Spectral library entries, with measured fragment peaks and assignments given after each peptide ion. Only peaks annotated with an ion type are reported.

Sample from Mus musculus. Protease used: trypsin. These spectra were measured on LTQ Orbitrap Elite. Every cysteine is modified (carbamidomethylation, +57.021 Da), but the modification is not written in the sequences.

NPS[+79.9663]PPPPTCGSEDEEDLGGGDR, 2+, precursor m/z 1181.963
167.118 = 0.043 = internal-PP-CO
175.119 = 0.075 = y(1)
195.077 = 0.065 = b(2)-NH3
195.113 = 0.051 = internal-PP
212.103 = 0.025 = b(2)
281.125 = 0.064 = b(3)-H3PO4
330.141 = 0.016 = y(3)-NH3
378.178 = 0.018 = b(4)-H3PO4
379.102 = 0.030 = b(3)
404.189 = 0.027 = y(4)
444.185 = 0.018 = y(5)-NH3
461.211 = 0.068 = y(5)
475.231 = 0.031 = b(5)-H3PO4
476.157 = 0.014 = b(4)
574.295 = 0.203 = y(6)
689.323 = 0.063 = y(7)
818.363 = 0.037 = y(8)
847.334 = 0.075 = y(16)^2
886.855 = 0.037 = y(17)-H2O^2
895.860 = 0.471 = y(17)^2
929.397 = 0.015 = y(9)-H2O
935.383 = 0.027 = y(18)-H2O^2
944.388 = 0.350 = y(18)^2
947.406 = 0.107 = y(9)
983.906 = 0.052 = y(19)-H2O^2
992.914 = 1.000 = y(19)^2
1027.424 = 0.060 = y(20)-H3PO4^2
1062.434 = 0.037 = y(10)
1075.950 = 0.026 = y(21)-H3PO4^2
1124.941 = 0.020 = y(21)^2
1132.979 = 0.046 = p-H3PO4^2
1260.499 = 0.014 = y(12)-H2O
1278.508 = 0.032 = y(12)
1335.533 = 0.104 = y(13)
1495.564 = 0.066 = y(14)
1596.611 = 0.023 = y(15)
1693.665 = 0.072 = y(16)
1772.705 = 0.028 = y(17)-H2O
1790.716 = 0.285 = y(17)
1887.769 = 0.081 = y(18)
1984.810 = 0.040 = y(19)
Reliability: 99%